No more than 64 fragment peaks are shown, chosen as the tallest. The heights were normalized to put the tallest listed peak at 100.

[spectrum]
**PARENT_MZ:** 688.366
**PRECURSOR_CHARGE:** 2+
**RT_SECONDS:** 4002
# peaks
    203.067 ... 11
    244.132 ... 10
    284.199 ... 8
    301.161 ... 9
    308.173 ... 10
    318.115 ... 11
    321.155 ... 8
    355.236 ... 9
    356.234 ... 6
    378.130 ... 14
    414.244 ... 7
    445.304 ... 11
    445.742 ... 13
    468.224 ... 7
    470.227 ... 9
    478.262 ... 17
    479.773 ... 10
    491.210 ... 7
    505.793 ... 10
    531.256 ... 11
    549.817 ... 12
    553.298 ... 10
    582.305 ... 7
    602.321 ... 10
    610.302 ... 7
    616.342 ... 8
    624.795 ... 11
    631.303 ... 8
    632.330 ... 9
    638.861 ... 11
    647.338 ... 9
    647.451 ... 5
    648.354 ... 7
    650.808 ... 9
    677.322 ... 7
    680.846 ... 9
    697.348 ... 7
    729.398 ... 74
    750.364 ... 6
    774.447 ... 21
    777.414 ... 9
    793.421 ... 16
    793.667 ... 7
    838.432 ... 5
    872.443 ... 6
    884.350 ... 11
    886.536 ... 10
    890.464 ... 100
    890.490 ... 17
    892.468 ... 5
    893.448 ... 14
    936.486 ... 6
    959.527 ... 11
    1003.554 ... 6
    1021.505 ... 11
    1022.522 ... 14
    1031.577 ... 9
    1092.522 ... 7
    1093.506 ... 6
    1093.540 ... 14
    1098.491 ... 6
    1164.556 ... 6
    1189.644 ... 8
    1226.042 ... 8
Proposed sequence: GLLAEYPPGSPFK 0.99
Mods: none
Calculated monoisotopic mass: 1374.7184 Da
Order not fixed by the main ion series: G1-L3, P8-G9, S10-K13
Matched peaks:
729.398 → y7
478.262 → y4
1021.505 → y9
355.236 → b4
632.330 → y6
647.338 → b6
284.199 → b3
1092.522 → y10
892.468 → y8

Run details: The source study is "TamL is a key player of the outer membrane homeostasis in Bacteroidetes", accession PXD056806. Species of origin: Flavobacterium johnsoniae. Recorded for this sample: medium: CYE medium. The peptides come from proteins digested with trypsin. Instrument of acquisition: timsTOF Pro.